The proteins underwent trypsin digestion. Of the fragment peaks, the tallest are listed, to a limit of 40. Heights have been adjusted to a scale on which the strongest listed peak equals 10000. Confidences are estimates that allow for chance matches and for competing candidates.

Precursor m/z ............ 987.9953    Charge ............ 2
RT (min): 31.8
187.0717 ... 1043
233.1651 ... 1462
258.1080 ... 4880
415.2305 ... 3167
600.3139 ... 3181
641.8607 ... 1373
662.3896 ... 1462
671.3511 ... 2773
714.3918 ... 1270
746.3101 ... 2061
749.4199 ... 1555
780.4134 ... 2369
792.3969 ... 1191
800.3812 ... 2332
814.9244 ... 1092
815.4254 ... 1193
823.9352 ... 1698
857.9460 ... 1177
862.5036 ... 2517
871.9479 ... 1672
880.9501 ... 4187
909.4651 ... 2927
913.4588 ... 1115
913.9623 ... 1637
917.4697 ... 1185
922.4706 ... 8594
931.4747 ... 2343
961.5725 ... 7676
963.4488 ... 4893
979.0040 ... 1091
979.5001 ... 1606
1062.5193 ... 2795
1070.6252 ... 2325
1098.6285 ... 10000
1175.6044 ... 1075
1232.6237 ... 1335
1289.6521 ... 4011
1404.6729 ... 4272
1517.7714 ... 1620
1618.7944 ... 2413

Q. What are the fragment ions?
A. 415.2305 y4 | 600.3139 y6 +GQ | 671.3511 y7 +A | 963.4488 y9 +YE | 1062.5193 y10 +V | 1232.6237 y12 +GL | 1289.6521 y13 +G | 1404.6729 y14 +D | 1517.7714 y15 +L | 1618.7944 y16 +T | 187.0717 b2 +AD | 258.1080 b3 +A | 800.3812 b9 | 913.4588 b10 +L | 1175.6044 b12 +VY | 979.0040 precursor-H2O++ | 979.5001 precursor-H2O++ 13C

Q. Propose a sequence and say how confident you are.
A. ADAVTLDGGLVYEAGQGPNK
ID confidence: confident, 99%

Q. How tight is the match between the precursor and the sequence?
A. Using the theoretical m/z of 987.9920, one obtains an error of +3.3 ppm.

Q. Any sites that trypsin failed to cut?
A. No, none.

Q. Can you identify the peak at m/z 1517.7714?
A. Ion y15 is the peak at m/z 1517.7714: the last 15 residues (LDGGLVYEAGQGPNK), charge 1+.

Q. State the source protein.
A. Lactotransferrin (LTF, A0A8U0S581, Mustela putorius), residues 73 to 92.